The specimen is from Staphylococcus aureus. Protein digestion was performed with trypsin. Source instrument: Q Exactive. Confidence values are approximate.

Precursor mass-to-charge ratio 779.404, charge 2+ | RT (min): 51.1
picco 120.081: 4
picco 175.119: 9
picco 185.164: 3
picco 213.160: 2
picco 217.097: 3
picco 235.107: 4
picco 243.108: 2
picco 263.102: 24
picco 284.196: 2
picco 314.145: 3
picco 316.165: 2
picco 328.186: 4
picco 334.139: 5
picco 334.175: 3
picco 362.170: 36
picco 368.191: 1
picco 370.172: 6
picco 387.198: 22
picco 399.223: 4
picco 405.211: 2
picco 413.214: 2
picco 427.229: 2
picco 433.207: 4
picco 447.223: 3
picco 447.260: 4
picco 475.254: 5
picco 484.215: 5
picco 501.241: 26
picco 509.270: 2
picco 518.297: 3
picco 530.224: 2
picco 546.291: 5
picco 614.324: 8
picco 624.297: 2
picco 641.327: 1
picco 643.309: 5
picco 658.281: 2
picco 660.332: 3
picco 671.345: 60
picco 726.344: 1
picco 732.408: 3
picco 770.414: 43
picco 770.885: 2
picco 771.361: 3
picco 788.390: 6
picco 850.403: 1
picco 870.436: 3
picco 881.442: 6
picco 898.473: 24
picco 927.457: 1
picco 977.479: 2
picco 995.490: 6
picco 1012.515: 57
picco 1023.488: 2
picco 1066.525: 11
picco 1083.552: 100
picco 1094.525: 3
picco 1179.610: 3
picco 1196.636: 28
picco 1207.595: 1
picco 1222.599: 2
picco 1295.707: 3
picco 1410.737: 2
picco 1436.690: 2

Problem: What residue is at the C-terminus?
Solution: R, that is, arginine.

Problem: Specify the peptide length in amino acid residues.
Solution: 14 residues.

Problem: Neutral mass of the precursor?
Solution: A neutral mass of 1556.793 Da follows from (m/z − 1.00728) × 2.

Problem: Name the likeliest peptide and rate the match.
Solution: FDVIANQVGINPDR, almost certain, 99%

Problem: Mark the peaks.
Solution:
imm F 120.081
y1 175.119
internal-VI-CO 185.164
internal-VI 213.160
a2 235.107
internal-NQ 243.108
b2 263.102
internal-VIA 284.196
internal-ANQ 314.145
internal-DVI 328.186
a3 334.175
b3 362.170
y3-NH3 370.172
y3 387.198
internal-DVIA 399.223
internal-ANQV 413.214
internal-IANQ 427.229
a4 447.260
b4 475.254
y4-NH3 484.215
y4 501.241
a5 518.297
b5 546.291
y5 614.324
b6-NH3 643.309
b6 660.332
y6 671.345
y7 770.414
p-NH3^2 770.885
b7-NH3 771.361
b7 788.390
b8-NH3 870.436
y8-NH3 881.442
y8 898.473
b9-NH3 927.457
y9-NH3 995.490
y9 1012.515
y10-NH3 1066.525
y10 1083.552
y11-NH3 1179.610
y11 1196.636
y12 1295.707
y13 1410.737

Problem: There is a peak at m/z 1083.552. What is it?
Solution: The annotation at m/z 1083.552 is y10, which stands for the last 10 residues (ANQVGINPDR), charge 1+.